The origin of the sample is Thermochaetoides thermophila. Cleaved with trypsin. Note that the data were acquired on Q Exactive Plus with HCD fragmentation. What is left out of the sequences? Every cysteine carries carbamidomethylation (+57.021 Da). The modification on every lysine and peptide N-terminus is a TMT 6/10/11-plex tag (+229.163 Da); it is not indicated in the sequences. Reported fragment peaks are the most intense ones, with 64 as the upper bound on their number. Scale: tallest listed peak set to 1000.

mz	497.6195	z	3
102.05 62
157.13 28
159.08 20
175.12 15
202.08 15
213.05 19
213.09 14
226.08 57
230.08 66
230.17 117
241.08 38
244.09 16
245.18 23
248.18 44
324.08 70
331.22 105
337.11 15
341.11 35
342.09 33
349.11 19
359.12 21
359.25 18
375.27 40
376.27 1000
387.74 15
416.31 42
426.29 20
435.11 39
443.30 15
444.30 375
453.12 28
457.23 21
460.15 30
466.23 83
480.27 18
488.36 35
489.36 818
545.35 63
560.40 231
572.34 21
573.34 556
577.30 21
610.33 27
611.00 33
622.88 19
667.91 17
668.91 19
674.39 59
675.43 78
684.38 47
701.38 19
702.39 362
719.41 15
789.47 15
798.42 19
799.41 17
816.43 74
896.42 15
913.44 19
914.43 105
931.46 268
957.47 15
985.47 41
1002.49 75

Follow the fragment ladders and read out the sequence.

Precursor record: m/z 497.6195 | charge 3+ | neutral mass 1489.837 Da.

Here is the y series, read from the C-terminus and starting from water plus a proton (19.018):
y1 376.27: +357.25 = K(+229.16)
y2 489.36: +113.09 = L/I
y3 560.40: +71.04 = A
y4 675.43: +115.03 = D
y5 789.47: +114.04 = N
Between the last y ion and the whole peptide (MH+): 701.37 = a stretch that the mass alone does not identify

b ions in order from the N-terminus, measured from a proton (1.007):
b1 331.22: +330.21 = T with the terminal +229.16
b2 444.30: +113.08 = L/I
b3 573.34: +129.04 = E
b4 702.39: +129.05 = E
b5 816.43: +114.04 = N
b6 931.46: +115.03 = D
b7 1002.49: +71.03 = A
Delta mass, final b ion to full peptide (MH+ minus water): 470.34 = a gap, perhaps K(+229.16) + L/I

Calculated mass 1489.839 Da; matched peptide TLEENDALK. The steps do not tell L from I, so the letters chosen there are not shown by the ladders.

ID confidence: 99%
Fragment ions: 376.27: y(1) +K, 489.36: y(2) +L, 245.18: y(2)²⁺, 560.40: y(3) +A, 675.43: y(4) +D, 789.47: y(5) +N, 331.22: b(1) +T, 444.30: b(2) +L, 573.34: b(3) +E, 702.39: b(4) +E, 816.43: b(5) +N, 931.46: b(6) +D, 1002.49: b(7) +A, 359.25: y(1)-NH3, 426.29: b(2)-H2O, 684.38: b(4)-H2O, 798.42: b(5)-H2O, 799.41: b(5)-NH3, 913.44: b(6)-H2O, 914.43: b(6)-NH3, 985.47: b(7)-NH3, 416.31: a(2), 545.35: a(3), 674.39: a(4), 202.08: ND-CO internal, 226.08: EN-H2O internal, 230.08: ND internal, 244.09: EN internal, 341.11: END-H2O internal, 359.12: END internal, 102.05: imm. E, 230.17: intact tag